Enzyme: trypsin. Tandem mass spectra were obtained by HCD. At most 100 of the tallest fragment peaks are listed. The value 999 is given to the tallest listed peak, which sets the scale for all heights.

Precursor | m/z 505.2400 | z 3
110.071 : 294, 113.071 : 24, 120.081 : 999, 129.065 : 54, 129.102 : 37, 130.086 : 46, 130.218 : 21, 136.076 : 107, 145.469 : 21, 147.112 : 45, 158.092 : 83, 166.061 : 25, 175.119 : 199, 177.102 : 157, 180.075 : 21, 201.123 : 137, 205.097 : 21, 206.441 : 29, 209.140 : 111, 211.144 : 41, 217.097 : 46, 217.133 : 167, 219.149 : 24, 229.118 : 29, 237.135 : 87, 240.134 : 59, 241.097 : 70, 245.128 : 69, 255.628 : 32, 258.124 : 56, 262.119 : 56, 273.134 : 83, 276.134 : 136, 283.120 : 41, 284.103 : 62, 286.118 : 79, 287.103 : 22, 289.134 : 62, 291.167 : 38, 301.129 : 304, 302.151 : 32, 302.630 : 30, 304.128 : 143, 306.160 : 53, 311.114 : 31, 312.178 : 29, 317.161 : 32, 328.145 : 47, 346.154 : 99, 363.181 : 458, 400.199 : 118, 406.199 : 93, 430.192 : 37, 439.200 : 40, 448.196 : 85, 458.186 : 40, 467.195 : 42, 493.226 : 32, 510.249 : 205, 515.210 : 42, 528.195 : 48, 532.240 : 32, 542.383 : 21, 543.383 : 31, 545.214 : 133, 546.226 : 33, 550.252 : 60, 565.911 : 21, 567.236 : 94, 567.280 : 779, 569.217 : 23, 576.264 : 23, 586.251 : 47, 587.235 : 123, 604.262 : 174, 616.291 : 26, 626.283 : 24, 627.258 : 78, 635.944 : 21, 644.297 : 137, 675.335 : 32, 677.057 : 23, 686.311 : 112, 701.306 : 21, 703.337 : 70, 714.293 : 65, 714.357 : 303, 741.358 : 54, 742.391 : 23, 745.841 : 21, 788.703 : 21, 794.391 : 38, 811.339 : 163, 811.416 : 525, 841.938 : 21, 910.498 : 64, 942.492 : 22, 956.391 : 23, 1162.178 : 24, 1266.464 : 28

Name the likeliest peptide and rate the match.
1. [Acetyl]-NFYHVPFGFGMR: high

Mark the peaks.
175.119 = y1+, 306.160 = y2+, 363.181 = y3+, 510.249 = y4+, 255.628 = y4++, 567.280 = y5+, 406.199 = y7++, 304.128 = b2+, 467.195 = b3+, 302.630 = b4++, 576.264 = b9++, 158.092 = y1-NH3+, 289.134 = y2-NH3+, 346.154 = y3-NH3+, 493.226 = y4-NH3+, 550.252 = y5-NH3+, 286.118 = b2-H2O+, 287.103 = b2-NH3+, 129.065 = a1+, 276.134 = a2+, 439.200 = a3+, 177.102 = int FG-CO, 205.097 = int FG, 209.140 = int HV-CO, 217.133 = int PF-CO, 237.135 = int HV, 245.128 = int PF, 262.119 = int GFG, 273.134 = int YH-CO, 301.129 = int YH, 302.151 = int PFG, 400.199 = int YHV, 448.196 = int FYH, 110.071 = imm(H), 120.081 = imm(F), 136.076 = imm(Y)

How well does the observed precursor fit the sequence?
Theory gives m/z 505.2397; the error is then +0.6 ppm.

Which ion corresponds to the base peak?
Peak m/z 120.081 -> imm(F): the immonium ion of phenylalanine.